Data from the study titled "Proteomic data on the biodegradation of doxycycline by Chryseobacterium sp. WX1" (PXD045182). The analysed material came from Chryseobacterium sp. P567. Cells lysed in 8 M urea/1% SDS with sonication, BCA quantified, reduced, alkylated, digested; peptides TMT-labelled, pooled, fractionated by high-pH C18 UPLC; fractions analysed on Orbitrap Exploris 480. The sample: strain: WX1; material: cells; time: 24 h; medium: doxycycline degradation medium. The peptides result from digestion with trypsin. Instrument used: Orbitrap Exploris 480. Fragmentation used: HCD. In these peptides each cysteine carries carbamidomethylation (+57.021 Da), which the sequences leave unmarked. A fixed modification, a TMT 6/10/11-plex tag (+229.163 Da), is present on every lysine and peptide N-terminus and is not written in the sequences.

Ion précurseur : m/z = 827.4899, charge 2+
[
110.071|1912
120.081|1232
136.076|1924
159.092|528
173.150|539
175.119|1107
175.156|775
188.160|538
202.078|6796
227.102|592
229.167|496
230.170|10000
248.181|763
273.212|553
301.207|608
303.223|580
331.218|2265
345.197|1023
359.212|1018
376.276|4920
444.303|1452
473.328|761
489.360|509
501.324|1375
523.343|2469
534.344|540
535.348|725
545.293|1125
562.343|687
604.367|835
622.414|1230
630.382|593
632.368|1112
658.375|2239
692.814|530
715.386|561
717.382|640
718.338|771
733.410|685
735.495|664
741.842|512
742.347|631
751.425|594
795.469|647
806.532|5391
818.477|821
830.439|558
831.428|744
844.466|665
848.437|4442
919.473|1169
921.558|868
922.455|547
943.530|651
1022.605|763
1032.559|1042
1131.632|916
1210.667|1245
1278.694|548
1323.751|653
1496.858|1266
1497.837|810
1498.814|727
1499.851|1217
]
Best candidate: TLGMTN(deam)ALVFK
Chance of being right: 99%
Other contenders: nothing close
Modifications: deamidation on N6 | Formula: C70[13C]8H130N14[15N]2O20S | Calculated mass: 1652.9577 Da | Cleavages seen: 10 of 10 | Order not shown by the fragments: none
Assignments:
[
110.071|1912 "n/a"
120.081|1232 "F immonium"
136.076|1924 "n/a"
159.092|528 "n/a"
173.150|539 "n/a"
175.119|1107 "n/a"
175.156|775 "n/a"
188.160|538 "n/a"
202.078|6796 "n/a"
227.102|592 "n/a"
229.167|496 "n/a"
230.170|10000 "whole tag"
248.181|763 "n/a"
273.212|553 "n/a"
301.207|608 "n/a"
303.223|580 "a1"
331.218|2265 "b1"
345.197|1023 "n/a"
359.212|1018 "n/a"
376.276|4920 "y1"
444.303|1452 "b2"
473.328|761 "a3"
489.360|509 "n/a"
501.324|1375 "b3"
523.343|2469 "y2"
534.344|540 "n/a"
535.348|725 "n/a"
545.293|1125 "n/a"
562.343|687 "n/a"
604.367|835 "a4"
622.414|1230 "y3"
630.382|593 "n/a"
632.368|1112 "b4"
658.375|2239 "n/a"
692.814|530 "n/a"
715.386|561 "n/a"
717.382|640 "n/a"
718.338|771 "n/a"
733.410|685 "b5"
735.495|664 "y4"
741.842|512 "n/a"
742.347|631 "n/a"
751.425|594 "n/a"
795.469|647 "n/a"
806.532|5391 "y5"
818.477|821 "precursor-H2O++"
830.439|558 "n/a"
831.428|744 "n/a"
844.466|665 "n/a"
848.437|4442 "b6"
919.473|1169 "b7"
921.558|868 "y6"
922.455|547 "n/a"
943.530|651 "n/a"
1022.605|763 "y7"
1032.559|1042 "b8"
1131.632|916 "b9"
1210.667|1245 "y9"
1278.694|548 "b10"
1323.751|653 "y10"
1496.858|1266 "n/a"
1497.837|810 "n/a"
1498.814|727 "n/a"
1499.851|1217 "n/a"
]